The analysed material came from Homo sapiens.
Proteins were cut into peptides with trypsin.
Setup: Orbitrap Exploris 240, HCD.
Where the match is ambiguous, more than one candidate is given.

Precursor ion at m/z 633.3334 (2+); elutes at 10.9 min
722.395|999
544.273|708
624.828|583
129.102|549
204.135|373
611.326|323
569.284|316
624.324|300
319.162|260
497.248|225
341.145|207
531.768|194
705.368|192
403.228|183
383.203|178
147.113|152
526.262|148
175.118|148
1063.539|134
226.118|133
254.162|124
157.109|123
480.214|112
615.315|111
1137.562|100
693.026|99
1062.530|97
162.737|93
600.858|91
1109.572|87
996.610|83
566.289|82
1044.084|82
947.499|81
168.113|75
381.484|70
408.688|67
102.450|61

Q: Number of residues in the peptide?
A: Residues: 11.

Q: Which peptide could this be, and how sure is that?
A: {"RPENPKPQDGK": 0.99}

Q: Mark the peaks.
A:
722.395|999 b6
544.273|708 y5
624.828|583 ?
129.102|549 y1-18
204.135|373 y2
611.326|323 ?
569.284|316 ?
624.324|300 precursor-18(2+)
319.162|260 y3
497.248|225 b4
341.145|207 int. PEN
531.768|194 b9(2+)
705.368|192 b6-17
403.228|183 ?
383.203|178 b3
147.113|152 y1
526.262|148 y5-18
175.118|148 ?
1063.539|134 ?
226.118|133 int. PQ
254.162|124 b2
157.109|123 ?
480.214|112 ?
615.315|111 ?
1137.562|100 ?
693.026|99 ?
1062.530|97 b9
162.737|93 ?
600.858|91 ?
1109.572|87 ?
996.610|83 ?
566.289|82 ?
1044.084|82 ?
947.499|81 b8
168.113|75 ?
381.484|70 ?
408.688|67 ?
102.450|61 ?

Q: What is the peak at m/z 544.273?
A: mz=544.273; ion=y5; description=the last 5 residues (PQDGK), charge 1+

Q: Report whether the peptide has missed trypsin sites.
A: Zero missed sites.

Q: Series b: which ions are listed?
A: b2, b3, b4, b6, b8 and b9.